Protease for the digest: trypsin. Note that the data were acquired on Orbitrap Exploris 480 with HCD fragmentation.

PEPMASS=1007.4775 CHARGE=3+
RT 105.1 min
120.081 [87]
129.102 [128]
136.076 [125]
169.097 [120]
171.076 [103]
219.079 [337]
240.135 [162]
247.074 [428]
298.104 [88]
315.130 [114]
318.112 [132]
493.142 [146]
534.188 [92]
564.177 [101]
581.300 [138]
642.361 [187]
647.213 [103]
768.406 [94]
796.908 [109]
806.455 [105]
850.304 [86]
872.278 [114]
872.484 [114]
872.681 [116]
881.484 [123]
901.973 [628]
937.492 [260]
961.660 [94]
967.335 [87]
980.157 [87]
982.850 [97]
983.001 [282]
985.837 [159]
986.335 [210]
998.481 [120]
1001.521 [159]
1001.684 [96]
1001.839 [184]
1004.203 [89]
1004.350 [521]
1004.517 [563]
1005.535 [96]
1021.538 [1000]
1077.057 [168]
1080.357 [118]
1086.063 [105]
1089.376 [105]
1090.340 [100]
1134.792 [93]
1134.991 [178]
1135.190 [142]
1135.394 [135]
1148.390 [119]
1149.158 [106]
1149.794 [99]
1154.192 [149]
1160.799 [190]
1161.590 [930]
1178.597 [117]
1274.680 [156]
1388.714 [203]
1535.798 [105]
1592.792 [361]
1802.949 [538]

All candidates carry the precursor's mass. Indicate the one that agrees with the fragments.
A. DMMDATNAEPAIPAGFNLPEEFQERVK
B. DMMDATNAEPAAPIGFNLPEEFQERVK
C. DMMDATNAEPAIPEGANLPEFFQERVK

B - DMMDATNAEPAAPIGFNLPEEFQERVK. How many b and y ions match? 17 for A, 19 for B and 9 for C.

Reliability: 99%
Labelled peaks: y18++ 1021.538, y9+ 1161.590, y15++ 901.973, y15+ 1802.949, b2+ 247.074, y13+ 1592.792, a2+ 219.079, y16++ 937.492, y11+ 1388.714, y5-NH3+ 642.361, y19-H2O++ 1077.057, int PAA 240.135, y10+ 1274.680, b4+ 493.142, y9++ 581.300, int MDA 318.112, y1-H2O+ 129.102, int PA 169.097, y21++ 1178.597, int NAE 315.130, y13++ 796.908, y6+ 806.455, y12+ 1535.798, y19++ 1086.063, b6-H2O+ 647.213, b5+ 564.177, y12++ 768.406, imm(F) 120.081, b8+ 850.304